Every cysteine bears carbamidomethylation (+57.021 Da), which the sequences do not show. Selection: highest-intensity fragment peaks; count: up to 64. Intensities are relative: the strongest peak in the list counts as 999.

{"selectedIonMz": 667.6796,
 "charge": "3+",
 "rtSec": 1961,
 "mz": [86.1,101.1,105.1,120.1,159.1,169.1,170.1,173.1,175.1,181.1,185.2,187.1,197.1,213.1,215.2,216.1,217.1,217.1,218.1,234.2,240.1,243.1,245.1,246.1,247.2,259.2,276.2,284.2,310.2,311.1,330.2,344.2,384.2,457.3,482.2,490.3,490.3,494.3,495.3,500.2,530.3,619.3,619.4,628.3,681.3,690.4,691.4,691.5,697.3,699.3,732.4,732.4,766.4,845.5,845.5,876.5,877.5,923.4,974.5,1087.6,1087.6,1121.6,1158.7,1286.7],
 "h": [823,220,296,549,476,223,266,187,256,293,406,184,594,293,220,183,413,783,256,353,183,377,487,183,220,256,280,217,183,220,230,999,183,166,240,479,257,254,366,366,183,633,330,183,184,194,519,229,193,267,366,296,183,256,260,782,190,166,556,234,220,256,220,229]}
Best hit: SQPDTGEQALEILETITR (99%)
PTMs: none
Chemical formula: C84H141N23O33
Calculated monoisotopic mass: 2000.0062 Da
Protein match: Protein RecA (recA, P42445)
Protein positions: 118-135
Protein's organism: Helicobacter pylori
Peptide ends: one end was not made by the enzyme
Residues whose order the peaks leave open: S1-E7, T15-I16
Fragment matches: 86.1 (immonium L/I), 175.1 (y1+), 259.2 (y2-NH3+), 276.2 (y2+), 310.2 (y5++), 490.3 (y4+), 619.3 (y5+), 697.3 (b7-H2O+), 732.4 (y6+), 845.5 (y7+), 974.5 (y8+), 1087.6 (y9+), 1158.7 (y10+), 1286.7 (y11+)

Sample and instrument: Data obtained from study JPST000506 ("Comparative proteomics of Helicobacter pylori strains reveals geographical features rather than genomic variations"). Sample conditions: organism: Helicobacter pylori. Enzyme used for proteolysis: trypsin. The fragment scans are low resolution (about ±0.5 m/z).